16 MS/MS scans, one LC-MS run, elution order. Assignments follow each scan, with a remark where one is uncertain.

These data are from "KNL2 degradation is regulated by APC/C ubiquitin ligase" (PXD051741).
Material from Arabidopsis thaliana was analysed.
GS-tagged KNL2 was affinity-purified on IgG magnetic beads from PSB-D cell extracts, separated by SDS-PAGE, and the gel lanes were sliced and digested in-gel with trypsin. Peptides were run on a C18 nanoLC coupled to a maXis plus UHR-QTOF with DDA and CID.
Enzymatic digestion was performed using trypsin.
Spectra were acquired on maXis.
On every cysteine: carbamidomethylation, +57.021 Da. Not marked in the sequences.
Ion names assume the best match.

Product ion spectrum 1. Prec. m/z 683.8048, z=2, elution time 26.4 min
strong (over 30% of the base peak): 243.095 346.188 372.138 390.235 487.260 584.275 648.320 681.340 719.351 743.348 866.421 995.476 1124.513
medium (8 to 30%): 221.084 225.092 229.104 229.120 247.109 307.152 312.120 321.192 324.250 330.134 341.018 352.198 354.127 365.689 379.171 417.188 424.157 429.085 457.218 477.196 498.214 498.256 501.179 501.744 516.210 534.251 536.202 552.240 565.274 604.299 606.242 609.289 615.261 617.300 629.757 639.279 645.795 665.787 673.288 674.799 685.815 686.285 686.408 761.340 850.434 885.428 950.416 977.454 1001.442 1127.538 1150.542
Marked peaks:
390.235,y3 +DKK
648.320,y5 +EE
719.351,y6 +A
866.421,y7 +F
995.476,y8 +E
1124.513,y9 +E
243.095,b2 +(ac)-EA
372.138,b3 +E
501.179,b4 +E
977.454,y8-H2O
354.127,b3-H2O
674.799,parent-H2O^2+
477.196,AEEF internal
Call: (ac)-EAEEFAEEDKK, probability 90%
Modifications: acetylation on the N-terminus; Calculated monoisotopic mass: 1365.5936 Da; Intensity explained: 34%

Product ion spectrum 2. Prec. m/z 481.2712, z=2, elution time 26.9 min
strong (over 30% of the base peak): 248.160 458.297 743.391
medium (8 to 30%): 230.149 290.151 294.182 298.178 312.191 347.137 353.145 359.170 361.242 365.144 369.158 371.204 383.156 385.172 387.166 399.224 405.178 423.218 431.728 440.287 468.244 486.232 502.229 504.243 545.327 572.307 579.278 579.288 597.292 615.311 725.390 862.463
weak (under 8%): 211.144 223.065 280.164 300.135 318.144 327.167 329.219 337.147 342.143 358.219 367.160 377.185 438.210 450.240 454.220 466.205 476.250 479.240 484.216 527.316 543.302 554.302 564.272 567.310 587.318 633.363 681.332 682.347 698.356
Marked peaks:
248.160,y2 +TK
361.242,y3 +I
458.297,y4 +P
545.327,y5 +S
862.463,y8 +FTS(-h2o)
504.243,b5
230.149,y2-H2O
440.287,y4-H2O
527.316,y5-H2O
423.218,y8-NH3^2+
486.232,b5-H2O
476.250,a5
294.182,PIT-H2O internal
300.135,FTS(-h2o)-H2O internal
312.191,PIT internal
318.144,FTS(-h2o) internal
399.224,SPIT internal
405.178,FTS(-h2o)S internal
Call: VFTS(-h2o)SPITK, probability 55%; VFT(-h2o)SSPITK, probability 25%; VFTSS(-h2o)PITK, probability 10%

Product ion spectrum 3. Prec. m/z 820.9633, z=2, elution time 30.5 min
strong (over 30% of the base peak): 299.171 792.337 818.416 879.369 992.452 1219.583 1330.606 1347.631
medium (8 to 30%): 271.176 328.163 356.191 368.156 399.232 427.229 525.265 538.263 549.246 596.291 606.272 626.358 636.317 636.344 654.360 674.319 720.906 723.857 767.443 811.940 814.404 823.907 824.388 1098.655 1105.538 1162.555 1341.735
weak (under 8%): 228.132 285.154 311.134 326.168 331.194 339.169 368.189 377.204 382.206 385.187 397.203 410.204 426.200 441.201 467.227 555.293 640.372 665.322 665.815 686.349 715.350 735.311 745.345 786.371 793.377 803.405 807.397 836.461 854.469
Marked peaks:
331.194,y3 +PSK
1098.655,y11
1341.735,y14 +N(deam)GA
720.906,y15^2+ +V
397.203,b4-H2O
525.265,b6-H2O
Call: VTVN(deam)GAPSVGISVKPSK, probability 55%

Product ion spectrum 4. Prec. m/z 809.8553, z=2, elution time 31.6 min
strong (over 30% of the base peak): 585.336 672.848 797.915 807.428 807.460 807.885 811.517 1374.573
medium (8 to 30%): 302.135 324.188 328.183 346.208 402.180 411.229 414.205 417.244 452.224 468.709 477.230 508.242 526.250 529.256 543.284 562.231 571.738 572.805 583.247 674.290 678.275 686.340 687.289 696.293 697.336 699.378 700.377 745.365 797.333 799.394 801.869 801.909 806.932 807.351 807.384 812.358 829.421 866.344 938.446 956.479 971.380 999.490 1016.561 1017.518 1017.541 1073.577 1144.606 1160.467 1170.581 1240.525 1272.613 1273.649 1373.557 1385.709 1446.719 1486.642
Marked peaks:
402.180,b3 +YTH
696.293,b5 +YM
797.333,b6 +T
971.380,b8 +SS
1373.557,b12
687.289,b12^2+
1486.642,b13 +L
529.256,y5-H2O
678.275,b5-H2O
866.344,b7-H2O
1240.525,b11-H2O
Call: YTHYMTSSTSVDLN, probability 65%

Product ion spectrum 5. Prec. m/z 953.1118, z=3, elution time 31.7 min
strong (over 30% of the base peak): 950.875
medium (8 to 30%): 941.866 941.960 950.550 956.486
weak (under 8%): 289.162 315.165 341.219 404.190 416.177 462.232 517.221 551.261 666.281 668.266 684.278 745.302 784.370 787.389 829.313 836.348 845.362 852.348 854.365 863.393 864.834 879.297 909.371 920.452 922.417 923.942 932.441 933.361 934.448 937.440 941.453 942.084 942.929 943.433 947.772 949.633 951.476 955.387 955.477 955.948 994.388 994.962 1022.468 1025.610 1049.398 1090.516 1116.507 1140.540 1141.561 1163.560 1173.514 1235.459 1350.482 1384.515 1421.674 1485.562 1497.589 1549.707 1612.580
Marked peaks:
787.389,y14^2+
937.440,y18^2+
994.962,y19^2+ +N(deam)
1116.507,y21^2+ +NE
1173.514,y22^2+ +N
Call: GVLNQNNEN(deam)GGGEAANVSVDNKEEIER, probability 55%

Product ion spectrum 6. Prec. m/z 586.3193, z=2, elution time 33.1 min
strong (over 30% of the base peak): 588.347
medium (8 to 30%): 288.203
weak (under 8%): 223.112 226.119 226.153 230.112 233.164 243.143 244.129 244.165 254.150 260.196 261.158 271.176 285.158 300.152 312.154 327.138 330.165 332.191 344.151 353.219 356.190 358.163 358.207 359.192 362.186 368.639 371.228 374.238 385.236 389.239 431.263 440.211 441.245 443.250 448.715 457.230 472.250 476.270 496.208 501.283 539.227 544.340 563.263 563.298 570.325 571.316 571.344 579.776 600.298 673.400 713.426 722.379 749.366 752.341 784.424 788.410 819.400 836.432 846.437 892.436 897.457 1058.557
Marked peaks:
261.158,y2 +NK
332.191,y3 +A
431.263,y4 +V
544.340,y5 +L
673.400,y6 +E
788.410,y7 +D
1058.557,y10 +GNV
285.158,b3 +IGN
244.129,y2-NH3
Call: IGNVDELVANK, probability 90%
Modifications: none; Calculated monoisotopic mass: 1170.6245 Da; Intensity explained: 9%; Specificity: one end was not made by the enzyme

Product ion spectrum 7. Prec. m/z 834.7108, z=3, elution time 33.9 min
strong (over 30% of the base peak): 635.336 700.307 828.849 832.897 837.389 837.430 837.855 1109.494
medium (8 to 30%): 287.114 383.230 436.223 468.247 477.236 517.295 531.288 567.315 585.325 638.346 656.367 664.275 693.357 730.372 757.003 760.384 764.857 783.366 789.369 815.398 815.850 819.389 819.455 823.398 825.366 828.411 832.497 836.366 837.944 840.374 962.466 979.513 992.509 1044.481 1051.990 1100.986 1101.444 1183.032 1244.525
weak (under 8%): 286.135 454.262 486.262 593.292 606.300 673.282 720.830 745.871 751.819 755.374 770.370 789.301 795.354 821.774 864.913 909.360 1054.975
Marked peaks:
287.114,y2 +HM
700.307,y6
828.411,y7 +K
1044.481,y9 +SE
1051.990,y20^2+
1109.494,y21^2+ +D
1183.032,y22^2+ +F
1244.525,b12
673.282,b13^2+ +T
837.855,b16^2+ +LSE
1100.986,y21-NH3^2+
664.275,b13-H2O^2+
720.830,b14-H2O^2+
828.849,b16-H2O^2+
Call: HFDGSEDNSLAATLSEKPSQTHM, probability 80%

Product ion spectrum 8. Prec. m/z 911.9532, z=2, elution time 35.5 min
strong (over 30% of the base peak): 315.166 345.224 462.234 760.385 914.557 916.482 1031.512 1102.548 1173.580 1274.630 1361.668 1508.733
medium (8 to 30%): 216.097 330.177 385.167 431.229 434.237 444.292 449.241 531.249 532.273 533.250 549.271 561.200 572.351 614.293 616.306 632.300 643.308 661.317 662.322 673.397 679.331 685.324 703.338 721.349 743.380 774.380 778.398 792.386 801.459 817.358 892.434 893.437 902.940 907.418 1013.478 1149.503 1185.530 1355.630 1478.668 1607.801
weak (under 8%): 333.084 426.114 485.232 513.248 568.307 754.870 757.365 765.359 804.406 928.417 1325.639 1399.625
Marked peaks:
345.224,y3 +GIR
444.292,y4 +V
572.351,y5 +Q
673.397,y6 +T
801.459,y7 +Q
916.482,y8 +N(deam)
1031.512,y9 +D
1102.548,y10 +A
1173.580,y11 +A
1274.630,y12 +T
1361.668,y13 +S
1508.733,y14 +F
754.870,y14^2+
1607.801,y15 +V
804.406,y15^2+
216.097,b2 +SQ
315.166,b3 +V
462.234,b4 +F
549.271,b5 +S
721.349,b7 +TA
792.386,b8 +A
907.418,b9 +D
1478.668,b14
531.249,b5-H2O
632.300,b6-H2O
703.338,b7-H2O
774.380,b8-H2O
434.237,a4
902.940,parent-H2O^2+
Call: SQVFSTAADN(deam)QTQVGIR, probability 98%
Modifications: deamidation on N10; Calculated monoisotopic mass: 1821.8857 Da; Intensity explained: 65%

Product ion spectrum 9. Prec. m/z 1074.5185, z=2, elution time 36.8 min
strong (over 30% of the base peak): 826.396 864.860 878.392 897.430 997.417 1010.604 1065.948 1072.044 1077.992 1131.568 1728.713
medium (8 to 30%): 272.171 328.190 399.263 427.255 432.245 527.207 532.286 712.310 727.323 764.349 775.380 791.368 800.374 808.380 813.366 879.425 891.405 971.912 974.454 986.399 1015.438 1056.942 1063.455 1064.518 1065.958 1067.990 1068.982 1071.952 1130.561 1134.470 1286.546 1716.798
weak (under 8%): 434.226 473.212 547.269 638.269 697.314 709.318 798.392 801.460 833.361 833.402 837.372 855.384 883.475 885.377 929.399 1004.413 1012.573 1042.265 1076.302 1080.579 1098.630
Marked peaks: none
Call: unknown

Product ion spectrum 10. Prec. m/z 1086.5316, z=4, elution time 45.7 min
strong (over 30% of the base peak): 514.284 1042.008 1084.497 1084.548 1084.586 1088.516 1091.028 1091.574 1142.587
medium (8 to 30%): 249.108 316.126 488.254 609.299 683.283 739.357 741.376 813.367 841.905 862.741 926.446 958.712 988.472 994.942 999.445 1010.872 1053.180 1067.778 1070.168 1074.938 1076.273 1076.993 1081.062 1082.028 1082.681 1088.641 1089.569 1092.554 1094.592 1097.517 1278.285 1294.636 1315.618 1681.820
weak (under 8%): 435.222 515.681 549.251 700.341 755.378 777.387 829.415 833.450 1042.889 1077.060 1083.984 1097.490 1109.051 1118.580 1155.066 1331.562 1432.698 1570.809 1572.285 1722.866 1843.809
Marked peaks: none
Call: none found

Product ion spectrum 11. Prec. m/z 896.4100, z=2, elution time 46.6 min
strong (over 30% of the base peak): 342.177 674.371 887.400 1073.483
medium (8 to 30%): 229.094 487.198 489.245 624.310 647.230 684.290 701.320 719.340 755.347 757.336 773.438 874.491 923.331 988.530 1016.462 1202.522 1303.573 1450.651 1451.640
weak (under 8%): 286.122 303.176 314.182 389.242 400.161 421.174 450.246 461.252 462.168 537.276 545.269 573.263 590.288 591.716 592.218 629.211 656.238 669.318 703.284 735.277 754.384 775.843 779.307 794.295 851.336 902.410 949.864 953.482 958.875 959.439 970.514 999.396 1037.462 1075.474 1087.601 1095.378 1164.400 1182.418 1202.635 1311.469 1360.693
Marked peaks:
303.176,y2 +QR
450.246,y3 +F
537.276,y4 +S
624.310,y5 +S
755.347,y6 +M
902.410,y7 +F
959.439,y8 +G
1016.462,y9 +G
1073.483,y10 +G
1202.522,y11 +E
1303.573,y12 +T
1450.651,y13 +F
229.094,b2 +NN
342.177,b3 +L
489.245,b4 +F
590.288,b5 +T
719.340,b6 +E
1037.462,b10
573.263,b5-NH3
701.320,b6-H2O
314.182,a3
461.252,a4
887.400,parent-H2O^2+
Call: NNLFTEGGGFMSSFQR, probability 99%
Modifications: none; Calculated monoisotopic mass: 1790.8046 Da; Intensity explained: 44%

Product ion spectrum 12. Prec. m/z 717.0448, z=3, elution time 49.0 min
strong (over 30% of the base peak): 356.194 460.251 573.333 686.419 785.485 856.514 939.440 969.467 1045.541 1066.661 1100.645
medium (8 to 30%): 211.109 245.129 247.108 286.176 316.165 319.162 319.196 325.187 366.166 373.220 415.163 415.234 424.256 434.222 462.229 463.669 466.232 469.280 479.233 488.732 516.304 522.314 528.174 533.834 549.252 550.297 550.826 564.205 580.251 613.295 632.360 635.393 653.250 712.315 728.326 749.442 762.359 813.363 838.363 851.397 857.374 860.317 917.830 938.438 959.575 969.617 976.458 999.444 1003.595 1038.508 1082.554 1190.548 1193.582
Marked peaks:
522.314,y4
635.393,y5 +I
749.442,y6 +N
959.575,y8 +PL
580.251,b5
976.458,b9
488.732,b9^2+
1190.548,b11 +VD
Call: VDPMHPDLAVDPLNILRPH, probability 85%
Modifications: none; Calculated monoisotopic mass: 2148.1150 Da; Intensity explained: 11%; Taxon: Arabidopsis thaliana; Specificity: one end was not made by the enzyme

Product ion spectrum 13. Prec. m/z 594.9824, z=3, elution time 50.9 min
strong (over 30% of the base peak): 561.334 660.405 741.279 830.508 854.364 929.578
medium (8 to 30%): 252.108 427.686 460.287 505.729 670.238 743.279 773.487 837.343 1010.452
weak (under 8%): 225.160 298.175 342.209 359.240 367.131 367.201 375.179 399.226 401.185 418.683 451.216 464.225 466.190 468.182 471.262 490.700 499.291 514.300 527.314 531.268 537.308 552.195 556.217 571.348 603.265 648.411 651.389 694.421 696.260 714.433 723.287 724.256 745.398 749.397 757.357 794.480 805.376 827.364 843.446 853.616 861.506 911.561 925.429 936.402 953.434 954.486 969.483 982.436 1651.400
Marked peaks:
359.240,y3 +LAR
460.287,y4 +T
561.334,y5 +T
660.405,y6 +V
773.487,y7 +L
830.508,y8 +G
929.578,y9 +V
252.108,b2 +NH
670.238,b6
741.279,b7 +A
854.364,b8 +L
427.686,b8^2+
953.434,b9 +V
1010.452,b10 +G
505.729,b10^2+
342.209,y3-NH3
911.561,y9-H2O
724.256,b7-NH3
837.343,b8-NH3
418.683,b8-H2O^2+
936.402,b9-NH3
399.226,DALV internal
Call: NHN(deam)STDALVGLVTTLAR, probability 98%
Modifications: deamidation on N3; Calculated monoisotopic mass: 1781.9272 Da; Intensity explained: 77%

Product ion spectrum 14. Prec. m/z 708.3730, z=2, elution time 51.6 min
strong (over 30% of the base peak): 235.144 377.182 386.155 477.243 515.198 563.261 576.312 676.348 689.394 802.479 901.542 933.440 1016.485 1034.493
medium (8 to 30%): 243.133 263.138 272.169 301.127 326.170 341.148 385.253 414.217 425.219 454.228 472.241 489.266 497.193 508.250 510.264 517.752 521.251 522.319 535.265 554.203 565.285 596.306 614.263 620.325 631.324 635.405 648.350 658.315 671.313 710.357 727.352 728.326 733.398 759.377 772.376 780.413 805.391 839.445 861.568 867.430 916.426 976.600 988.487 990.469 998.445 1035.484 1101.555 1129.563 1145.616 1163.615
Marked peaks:
477.243,y5
576.312,y6 +V
689.394,y7 +L
802.479,y8 +I
901.542,y9 +V
1145.616,y11 +DE
386.155,b3 +(ac)-DID
515.198,b4 +E
614.263,b5 +V
727.352,b6 +I
243.133,a2
Call: (ac)-DIDEVILVGGSTR, probability 85%
Modifications: acetylation on the N-terminus; Calculated monoisotopic mass: 1414.7304 Da; Intensity explained: 31%

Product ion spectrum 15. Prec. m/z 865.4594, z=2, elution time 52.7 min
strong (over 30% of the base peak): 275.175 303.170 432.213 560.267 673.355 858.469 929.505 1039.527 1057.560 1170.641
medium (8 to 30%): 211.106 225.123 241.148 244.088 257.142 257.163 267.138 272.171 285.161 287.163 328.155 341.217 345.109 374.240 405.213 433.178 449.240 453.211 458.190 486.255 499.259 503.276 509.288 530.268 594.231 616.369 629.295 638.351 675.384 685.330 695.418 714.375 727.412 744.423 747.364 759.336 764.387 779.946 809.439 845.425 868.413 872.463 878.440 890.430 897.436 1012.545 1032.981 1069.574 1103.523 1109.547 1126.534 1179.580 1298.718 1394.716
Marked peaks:
374.240,y3 +NLK
503.276,y4 +E
616.369,y5 +L
744.423,y6 +Q
858.469,y7 +N
929.505,y8 +A
1057.560,y9 +Q
1170.641,y10 +I
1298.718,y11 +Q
714.375,y12^2+ +E
303.170,b2 +(ac)-LF
432.213,b3 +E
560.267,b4 +Q
673.355,b5 +I
872.463,b7 +QA
486.255,y4-NH3
285.161,b2-H2O
275.175,a2
Call: (ac)-LFEQIQANQLENLK, probability 90%
Modifications: acetylation on the N-terminus; Calculated monoisotopic mass: 1728.9046 Da; Intensity explained: 59%

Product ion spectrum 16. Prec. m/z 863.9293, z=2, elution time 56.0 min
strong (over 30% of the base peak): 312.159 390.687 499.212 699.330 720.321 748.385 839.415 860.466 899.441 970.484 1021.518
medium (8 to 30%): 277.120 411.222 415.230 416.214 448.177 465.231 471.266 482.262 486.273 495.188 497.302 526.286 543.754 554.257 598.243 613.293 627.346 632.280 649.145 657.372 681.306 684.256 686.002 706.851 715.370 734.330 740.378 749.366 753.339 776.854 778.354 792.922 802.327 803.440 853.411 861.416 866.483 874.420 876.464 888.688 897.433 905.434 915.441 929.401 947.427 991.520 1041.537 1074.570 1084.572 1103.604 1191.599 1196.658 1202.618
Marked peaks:
499.212,y4
699.330,y6 +SI
899.441,y8 +SL
970.484,y9 +A
1196.658,y11 +LL
748.385,y14^2+ +PSD
915.441,b10
897.433,b10-H2O
526.286,PSDLL internal
Call: SGSPSDLLASLSIN(deam)DHL, probability 85%
Modifications: deamidation on N14; Calculated monoisotopic mass: 1725.8421 Da; Intensity explained: 24%